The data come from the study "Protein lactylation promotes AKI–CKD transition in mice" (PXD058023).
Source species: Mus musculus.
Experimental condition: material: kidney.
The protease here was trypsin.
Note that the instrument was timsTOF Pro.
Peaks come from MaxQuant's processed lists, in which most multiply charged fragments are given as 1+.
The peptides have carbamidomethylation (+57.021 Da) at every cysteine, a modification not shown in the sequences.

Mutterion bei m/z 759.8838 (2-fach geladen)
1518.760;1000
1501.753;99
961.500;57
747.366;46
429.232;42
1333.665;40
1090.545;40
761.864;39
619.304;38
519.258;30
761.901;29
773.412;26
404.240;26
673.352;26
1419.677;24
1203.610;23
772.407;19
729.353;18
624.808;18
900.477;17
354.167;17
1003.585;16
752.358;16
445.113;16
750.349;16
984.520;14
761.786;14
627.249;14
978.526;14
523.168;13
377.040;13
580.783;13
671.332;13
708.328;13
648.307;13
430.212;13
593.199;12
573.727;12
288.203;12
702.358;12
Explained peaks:
288.20  y2 +LR
619.30  y5 +TDD
747.37  y6 +Q
961.50  y7 +K(+86.04)
1090.55  y8 +E
1203.61  y9 +L
1419.68  y11 +SE
429.23  b4
772.41  b6 +EK(+86.04)
900.48  b7 +Q
729.35  y6-18
1518.76  prec
Hits:
1. VSELEK(+86.04)QTDDLR	90%
Modified residues: hydroxyisobutyrylation on K6
Monoisotopic mass: 1517.7573 Da
Error: -2.8 ppm
Backbone bonds with an ion: 7 of 11
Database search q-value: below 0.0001
Protein match: Early endosome antigen 1 (Eea1, Q8BL66)
Position in protein: 1264-1275
Organism: Mus musculus
Measured neutral mass: 1517.753 Da
Residues the ladder does not order: S2-E3, T8-D10, L11-R12